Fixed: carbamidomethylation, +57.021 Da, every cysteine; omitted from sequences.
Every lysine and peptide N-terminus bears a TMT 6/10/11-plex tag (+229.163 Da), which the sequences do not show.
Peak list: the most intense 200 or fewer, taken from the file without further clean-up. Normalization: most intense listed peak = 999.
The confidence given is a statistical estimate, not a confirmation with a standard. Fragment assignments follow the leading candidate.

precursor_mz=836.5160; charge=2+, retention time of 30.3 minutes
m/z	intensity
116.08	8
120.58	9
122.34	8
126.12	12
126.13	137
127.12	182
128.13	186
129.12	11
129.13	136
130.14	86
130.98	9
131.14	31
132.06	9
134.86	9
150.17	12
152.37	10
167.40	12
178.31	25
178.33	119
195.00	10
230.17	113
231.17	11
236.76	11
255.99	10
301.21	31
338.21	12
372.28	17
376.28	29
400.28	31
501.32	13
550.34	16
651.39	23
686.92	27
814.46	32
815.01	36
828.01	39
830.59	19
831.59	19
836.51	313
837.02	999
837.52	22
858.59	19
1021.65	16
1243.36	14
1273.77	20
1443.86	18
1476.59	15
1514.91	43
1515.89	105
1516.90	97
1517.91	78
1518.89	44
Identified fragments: reporter ion (126.12), reporter ion (126.13), reporter ion (127.12), reporter ion (128.13), reporter ion (129.13), reporter ion (130.14), reporter ion (131.14), tag ion (230.17), tag ion+i (231.17), b1 (301.21), a2 (372.28), y1 (376.28), b2 (400.28), b3 (501.32), y3 (550.34), y4 (651.39), y5 (814.46), precursor-NH3²⁺ (828.01), a4 (830.59), precursor²⁺ (836.51), b4 (858.59), b5 (1021.65)
Potential peptides:
1) AVTKYTSSK [near certain, 99%]
Chemical formula: C67[13C]12H133N14[15N]3O21; Monoisotopic mass: 1671.0176 Da; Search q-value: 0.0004; Residues whose order the peaks leave open: none

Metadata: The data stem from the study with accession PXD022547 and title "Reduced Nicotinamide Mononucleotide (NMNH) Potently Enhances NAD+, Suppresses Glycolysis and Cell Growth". Organism of origin: Homo sapiens. Conditions of this sample: material: cultured cells. Digestion was done with trypsin. Instrument: Orbitrap Fusion Lumos, HCD.